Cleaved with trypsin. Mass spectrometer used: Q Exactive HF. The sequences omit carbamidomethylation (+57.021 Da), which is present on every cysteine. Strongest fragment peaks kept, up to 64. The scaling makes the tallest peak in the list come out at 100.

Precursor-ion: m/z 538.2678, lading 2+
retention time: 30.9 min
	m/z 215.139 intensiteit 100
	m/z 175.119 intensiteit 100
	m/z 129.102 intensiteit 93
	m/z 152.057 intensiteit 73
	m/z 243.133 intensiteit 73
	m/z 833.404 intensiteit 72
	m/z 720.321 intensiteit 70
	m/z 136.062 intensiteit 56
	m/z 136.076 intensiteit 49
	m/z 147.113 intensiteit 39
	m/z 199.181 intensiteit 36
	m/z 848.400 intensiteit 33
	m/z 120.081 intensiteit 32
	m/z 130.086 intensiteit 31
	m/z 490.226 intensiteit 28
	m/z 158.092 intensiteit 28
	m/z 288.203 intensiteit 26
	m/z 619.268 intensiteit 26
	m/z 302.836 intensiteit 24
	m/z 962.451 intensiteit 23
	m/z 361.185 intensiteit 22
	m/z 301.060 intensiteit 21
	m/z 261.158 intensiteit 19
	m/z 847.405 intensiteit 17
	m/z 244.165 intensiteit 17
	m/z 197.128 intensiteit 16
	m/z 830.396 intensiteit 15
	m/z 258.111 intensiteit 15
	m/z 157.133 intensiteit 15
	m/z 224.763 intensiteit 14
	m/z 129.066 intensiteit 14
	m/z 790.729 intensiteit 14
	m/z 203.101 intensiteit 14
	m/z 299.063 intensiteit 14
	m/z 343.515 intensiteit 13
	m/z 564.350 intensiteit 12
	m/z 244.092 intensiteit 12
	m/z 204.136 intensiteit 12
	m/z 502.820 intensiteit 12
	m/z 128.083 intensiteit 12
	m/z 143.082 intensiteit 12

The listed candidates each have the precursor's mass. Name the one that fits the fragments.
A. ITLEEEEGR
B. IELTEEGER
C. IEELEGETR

B, that is, IELTEEGER.

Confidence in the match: 0.99
Interpreted peaks:
| m/z | ion |
|---|---|
| 215.139 | a2 |
| 175.119 | y1 |
| 243.133 | b2 |
| 833.404 | y7 |
| 720.321 | y6 |
| 490.226 | y4 |
| 158.092 | y1-NH3 |
| 619.268 | y5 |
| 962.451 | y8 |
| 361.185 | y3 |